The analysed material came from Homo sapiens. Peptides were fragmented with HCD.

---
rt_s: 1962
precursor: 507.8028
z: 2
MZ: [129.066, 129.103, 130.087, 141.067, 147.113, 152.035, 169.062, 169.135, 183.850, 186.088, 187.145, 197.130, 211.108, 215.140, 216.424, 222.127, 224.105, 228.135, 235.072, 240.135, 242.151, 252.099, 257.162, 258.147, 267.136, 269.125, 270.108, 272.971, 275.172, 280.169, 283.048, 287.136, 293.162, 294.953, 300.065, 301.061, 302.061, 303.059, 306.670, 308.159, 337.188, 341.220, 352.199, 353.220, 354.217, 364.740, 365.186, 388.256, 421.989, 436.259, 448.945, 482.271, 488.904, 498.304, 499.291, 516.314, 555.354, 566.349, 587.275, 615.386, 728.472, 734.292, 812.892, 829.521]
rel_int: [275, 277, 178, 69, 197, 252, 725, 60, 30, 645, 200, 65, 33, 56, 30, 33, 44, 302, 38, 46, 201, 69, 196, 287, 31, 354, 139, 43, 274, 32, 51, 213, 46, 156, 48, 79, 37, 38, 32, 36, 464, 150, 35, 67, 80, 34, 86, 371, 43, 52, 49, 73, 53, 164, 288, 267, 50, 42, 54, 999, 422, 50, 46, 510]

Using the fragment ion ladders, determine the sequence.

The neutral mass calculated from the precursor m/z 507.8028 and charge 2+ is 1013.591 Da.

The y ladder begins at 19.018 (water plus a proton) and is read from the C-terminus:
y1 147.113: +128.095 = K
y2 275.172: +128.059 = Q
y3 388.256: +113.084 = L/I
y4 516.314: +128.058 = Q
y5 615.386: +99.072 = V
y6 728.472: +113.086 = L/I
y7 829.521: +101.049 = T
From the last y ion up to MH+: 185.08 = a gap that may be A + N, or G + Q (this step gives no order)

The b series is read from the N-terminus and starts from a proton (1.007):
b2 186.088: +185.081 = a gap that may be A + N, or G + Q (this step gives no order)
b3 287.136: +101.048 = T
b5 499.291: +212.155 = a gap that may be L/I + V (this step gives no order)

Sequence with mass gaps: (185.081 Da)TLVQLQK. Each L may be isoleucine.

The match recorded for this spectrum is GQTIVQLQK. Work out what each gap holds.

185.081 Da is GQ, whose residues add up to 185.080.
The whole peptide comes to 1013.587 Da, against 1013.591 measured.

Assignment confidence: almost certain, 99%
Peak identities:
- y1-H2O, 129.103
- y1-NH3, 130.087
- y1, 147.113
- b2-NH3, 169.062
- b2, 186.088
- int(TI-CO), 187.145
- int(TI-H2O), 197.130
- int(TI), 215.140
- int(VQ), 228.135
- int(QL), 242.151
- y2-H2O, 257.162
- y2-NH3, 258.147
- b3-H2O, 269.125
- b3-NH3, 270.108
- y2, 275.172
- b3, 287.136
- int(IVQ), 341.220
- y6²⁺, 364.740
- y3, 388.256
- y4-H2O, 498.304
- b5, 499.291
- y4, 516.314
- y5, 615.386
- y6, 728.472
- y7, 829.521